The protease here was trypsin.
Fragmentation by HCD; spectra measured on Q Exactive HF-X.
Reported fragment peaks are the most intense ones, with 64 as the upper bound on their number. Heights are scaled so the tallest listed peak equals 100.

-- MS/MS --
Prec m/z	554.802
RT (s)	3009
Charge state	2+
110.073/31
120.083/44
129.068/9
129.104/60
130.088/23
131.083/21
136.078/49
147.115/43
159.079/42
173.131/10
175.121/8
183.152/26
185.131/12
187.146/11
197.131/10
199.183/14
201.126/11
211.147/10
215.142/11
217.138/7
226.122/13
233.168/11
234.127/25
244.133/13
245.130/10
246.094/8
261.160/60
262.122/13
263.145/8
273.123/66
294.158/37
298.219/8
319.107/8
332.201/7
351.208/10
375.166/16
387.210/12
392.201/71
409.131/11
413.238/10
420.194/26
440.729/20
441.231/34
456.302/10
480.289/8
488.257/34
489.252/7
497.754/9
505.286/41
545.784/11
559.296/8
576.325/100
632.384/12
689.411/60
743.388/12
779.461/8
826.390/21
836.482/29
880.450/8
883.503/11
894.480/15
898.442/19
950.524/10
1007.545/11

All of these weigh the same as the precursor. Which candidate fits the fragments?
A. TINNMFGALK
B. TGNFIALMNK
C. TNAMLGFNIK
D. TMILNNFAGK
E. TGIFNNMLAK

B, that is, TGNFIALMNK. Ion matches (b and y): 3 for A, 12 for B, 2 for C, 2 for D and 5 for E.

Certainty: very high, 99%
Identified fragments:
y5	576.325
y3	392.201
b3	273.123
y2	261.160
y1-H2O	129.104
y6	689.411
imm(F)	120.083
y1	147.115
b2	159.079
y4	505.286
y4-NH3	488.257
y7	836.482
b4	420.194
int(NF-CO)	234.127
y1-NH3	130.088
a2	131.083
int(NF)	262.122
y2-NH3	244.133
int(IA)	185.131
y9	1007.545
y8	950.524
a3	245.130
int(MN)	246.094
y5-NH3	559.296
int(IAL)	298.219
int(FIA)	332.201